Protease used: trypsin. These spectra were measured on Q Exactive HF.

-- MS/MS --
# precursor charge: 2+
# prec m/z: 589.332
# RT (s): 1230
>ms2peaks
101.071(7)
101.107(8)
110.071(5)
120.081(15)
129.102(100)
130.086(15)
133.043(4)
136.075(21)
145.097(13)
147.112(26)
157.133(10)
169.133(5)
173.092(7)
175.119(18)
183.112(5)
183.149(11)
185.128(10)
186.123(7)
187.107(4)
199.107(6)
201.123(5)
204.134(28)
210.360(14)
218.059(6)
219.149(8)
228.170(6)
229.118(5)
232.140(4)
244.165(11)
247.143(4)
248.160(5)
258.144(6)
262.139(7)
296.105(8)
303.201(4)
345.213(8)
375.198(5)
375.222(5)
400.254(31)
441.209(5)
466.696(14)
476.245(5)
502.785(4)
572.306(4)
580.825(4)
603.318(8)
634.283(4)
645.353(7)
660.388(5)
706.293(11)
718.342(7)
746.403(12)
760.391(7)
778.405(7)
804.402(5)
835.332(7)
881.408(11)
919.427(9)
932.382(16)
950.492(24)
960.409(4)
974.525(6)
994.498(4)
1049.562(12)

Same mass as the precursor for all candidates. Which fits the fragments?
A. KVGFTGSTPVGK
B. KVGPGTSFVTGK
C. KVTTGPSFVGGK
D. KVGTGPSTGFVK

A

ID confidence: 0.99
Fragment assignments: {"147.112": "y1", "204.134": "y2", "303.201": "y3", "400.254": "y4", "645.353": "y7", "746.403": "y8", "950.492": "y10", "1049.562": "y11", "228.170": "b2", "778.405": "b8", "974.525": "b10", "129.102": "y1-H2O", "130.086": "y1-NH3", "186.123": "y2-H2O", "187.107": "y2-NH3", "760.391": "b8-H2O", "101.107": "a1", "120.081": "immonium F"}